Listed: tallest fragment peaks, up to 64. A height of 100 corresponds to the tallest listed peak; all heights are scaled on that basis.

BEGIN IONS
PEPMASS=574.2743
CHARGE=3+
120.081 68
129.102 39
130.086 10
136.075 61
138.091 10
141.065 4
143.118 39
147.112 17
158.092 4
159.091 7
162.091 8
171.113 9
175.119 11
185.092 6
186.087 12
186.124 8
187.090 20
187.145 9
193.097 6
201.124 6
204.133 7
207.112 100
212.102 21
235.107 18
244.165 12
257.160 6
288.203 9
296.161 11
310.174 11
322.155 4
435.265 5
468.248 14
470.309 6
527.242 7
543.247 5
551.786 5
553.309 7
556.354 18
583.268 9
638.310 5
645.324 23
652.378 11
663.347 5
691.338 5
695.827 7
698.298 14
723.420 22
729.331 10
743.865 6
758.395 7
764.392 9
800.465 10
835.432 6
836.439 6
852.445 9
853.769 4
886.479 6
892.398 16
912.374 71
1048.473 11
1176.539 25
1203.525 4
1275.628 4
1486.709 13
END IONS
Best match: FSPNVGAGVYWH[+57.0215]SDK
Confidence in the match: 0.40
Lower-ranked matches: FSPNVGAGVYWHSD[+57.0215]K (confidence 0.30); none of these (confidence 0.30)
Positional isomers that this scan does not fully resolve.
Neutral mass: 1719.801 Da
Fragment assignments (first sequence): 207.112 = a2+; 120.081 = imm(F); 136.075 = imm(Y); 129.102 = y1-H2O+; 1176.539 = y10+; 212.102 = int(PN); 235.107 = b2+; 147.112 = y1+; 892.398 = y6+; 1486.709 = y13+; 186.087 = int(GAG); 1048.473 = y8+; 130.086 = y1-NH3+; 729.331 = y5+; 159.091 = imm(W); 185.092 = int(SP); 743.865 = y13++; 543.247 = y4+; 638.310 = y11++; 1275.628 = y11+

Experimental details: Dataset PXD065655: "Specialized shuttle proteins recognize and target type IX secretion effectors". Sample source (organism): Flavobacterium johnsoniae. Proteolytic enzyme: trypsin. The mass spectrometer used for acquisition was Q Exactive Plus. Fragment peaks have been charge-reduced to 1+ wherever their charge could be determined.